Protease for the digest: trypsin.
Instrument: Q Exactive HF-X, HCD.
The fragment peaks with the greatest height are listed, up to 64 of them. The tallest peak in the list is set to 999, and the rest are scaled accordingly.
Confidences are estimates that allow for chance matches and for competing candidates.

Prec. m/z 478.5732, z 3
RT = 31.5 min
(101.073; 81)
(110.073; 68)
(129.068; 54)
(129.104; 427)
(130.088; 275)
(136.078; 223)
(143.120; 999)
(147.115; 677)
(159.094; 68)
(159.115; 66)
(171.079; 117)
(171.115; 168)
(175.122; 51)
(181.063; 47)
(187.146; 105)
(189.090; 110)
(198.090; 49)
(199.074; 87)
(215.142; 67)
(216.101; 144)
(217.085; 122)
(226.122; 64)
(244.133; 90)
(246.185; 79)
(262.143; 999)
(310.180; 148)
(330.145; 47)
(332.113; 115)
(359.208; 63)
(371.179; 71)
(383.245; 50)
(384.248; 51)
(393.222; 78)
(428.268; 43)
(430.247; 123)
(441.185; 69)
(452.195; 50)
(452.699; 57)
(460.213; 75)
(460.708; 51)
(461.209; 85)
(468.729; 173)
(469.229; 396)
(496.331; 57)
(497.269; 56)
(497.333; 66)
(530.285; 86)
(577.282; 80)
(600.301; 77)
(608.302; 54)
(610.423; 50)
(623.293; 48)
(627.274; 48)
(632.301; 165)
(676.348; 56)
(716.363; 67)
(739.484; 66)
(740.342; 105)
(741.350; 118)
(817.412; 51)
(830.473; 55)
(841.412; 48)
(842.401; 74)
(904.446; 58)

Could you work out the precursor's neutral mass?
1432.698 Da, obtained as 3 × (m/z − 1.00728).

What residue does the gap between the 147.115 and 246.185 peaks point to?
Observed difference: 99.070. Matching residue: valine (V). Residue mass: 99.068.

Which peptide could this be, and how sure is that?
  GISGTNSTWHM(ox)VK: 99%

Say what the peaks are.
110.073: imm(H) | 129.104: y1-H2O | 130.088: y1-NH3 | 143.120: a2 | 147.115: y1 | 159.094: imm(W) | 171.115: b2 | 246.185: y2 | 393.222: y3 | 530.285: y4 | 600.301: y11-CH4SO++ | 623.293: y11-H2O++ | 632.301: y11++ | 716.363: y5 | 817.412: y6 | 904.446: y7

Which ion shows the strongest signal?
mz=143.120; ion=a2; description=the first 2 residues (GI), charge 1+, minus CO

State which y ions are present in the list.
y1, y2, y3, y4, y5, y6, y7 and y11.

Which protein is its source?
YbhB/YbcL family Raf kinase inhibitor-like protein (KII88_00205, A0AB35FVS3, Leuconostoc gelidum), residues 88 to 100 (not unique: other genes encoding it, 1).